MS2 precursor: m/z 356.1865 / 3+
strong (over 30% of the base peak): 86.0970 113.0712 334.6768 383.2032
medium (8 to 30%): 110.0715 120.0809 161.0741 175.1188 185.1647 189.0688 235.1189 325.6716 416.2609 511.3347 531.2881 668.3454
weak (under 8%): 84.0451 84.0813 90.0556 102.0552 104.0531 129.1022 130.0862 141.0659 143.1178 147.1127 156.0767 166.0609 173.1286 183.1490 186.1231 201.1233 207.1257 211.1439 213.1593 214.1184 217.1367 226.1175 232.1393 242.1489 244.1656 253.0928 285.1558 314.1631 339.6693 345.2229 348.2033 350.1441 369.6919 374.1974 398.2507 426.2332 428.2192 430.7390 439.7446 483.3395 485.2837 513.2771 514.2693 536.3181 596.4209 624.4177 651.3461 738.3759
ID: GMLPHN(+0.98)ALGR
Match probability: 99%
Elemental formula: C45H75N15O13S | Theoretical neutral mass: 1065.5389 Da | Error: -1.2 ppm | Order not fixed by the main ion series: G1-M2
Peak annotations:
86.0970: imm L/I
334.6768: y6++
383.2032: y7++
531.2881: y5+
161.0741: a2+
110.0715: imm H
416.2609: y4+
235.1189: internal PH
175.1188: y1+
189.0688: b2+
668.3454: y6+
439.7446: y8++
183.1490: internal LP-CO
211.1439: internal LP
253.0928: internal HN(+0.98)
345.2229: y3+
398.2507: y4-H2O+
104.0531: imm M
348.2033: internal LPH
207.1257: internal PH-CO
242.1489: internal ALG
350.1441: internal PHN(+0.98)
232.1393: y2+

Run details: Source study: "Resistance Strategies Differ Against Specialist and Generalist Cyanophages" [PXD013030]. The study examines how naturally resistant marine Synechococcus cyanobacteria resist infection by specialist and generalist cyanophages, and whether resistance acts outside the cell (blocking entry) or inside it (arrest during infection). Proteomics was run on cyanobacterial cultures infected with cyanophages, plus an uninfected culture. Conditions of this sample: organism: Synechococcus; treatment: uninfected. Proteolytic enzyme: trypsin. Fragment spectra were generated by HCD and measured on Q Exactive.